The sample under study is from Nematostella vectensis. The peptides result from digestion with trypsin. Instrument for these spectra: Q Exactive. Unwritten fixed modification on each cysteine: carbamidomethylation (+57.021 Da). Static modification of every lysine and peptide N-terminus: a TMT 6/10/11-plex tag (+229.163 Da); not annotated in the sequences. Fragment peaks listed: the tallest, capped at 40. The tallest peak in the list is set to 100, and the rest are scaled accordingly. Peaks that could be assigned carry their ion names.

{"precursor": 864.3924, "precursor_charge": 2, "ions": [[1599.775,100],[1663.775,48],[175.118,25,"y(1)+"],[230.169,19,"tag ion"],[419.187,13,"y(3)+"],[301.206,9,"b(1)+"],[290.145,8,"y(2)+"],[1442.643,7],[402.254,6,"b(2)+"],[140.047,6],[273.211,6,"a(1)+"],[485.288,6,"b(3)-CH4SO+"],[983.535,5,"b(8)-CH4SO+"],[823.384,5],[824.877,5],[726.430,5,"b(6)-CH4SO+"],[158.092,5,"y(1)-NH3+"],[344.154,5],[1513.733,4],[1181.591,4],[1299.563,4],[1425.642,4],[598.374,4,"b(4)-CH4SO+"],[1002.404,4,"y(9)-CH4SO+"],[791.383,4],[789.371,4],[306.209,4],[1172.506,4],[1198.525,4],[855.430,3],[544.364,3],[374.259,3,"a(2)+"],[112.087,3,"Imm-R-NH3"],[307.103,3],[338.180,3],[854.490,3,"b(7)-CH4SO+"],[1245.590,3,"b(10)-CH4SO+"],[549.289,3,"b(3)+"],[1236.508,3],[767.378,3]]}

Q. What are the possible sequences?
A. ATM[+15.9949]IGAQEM[+15.9949]DEDR [confident, 99%]

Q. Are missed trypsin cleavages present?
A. No.

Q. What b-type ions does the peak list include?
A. b1, b2 and b3.

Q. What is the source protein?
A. Vinculin (NEMVEDRAFT_v1g245872, A7SKI3), residues 843 to 855.

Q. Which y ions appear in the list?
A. y1, y2 and y3.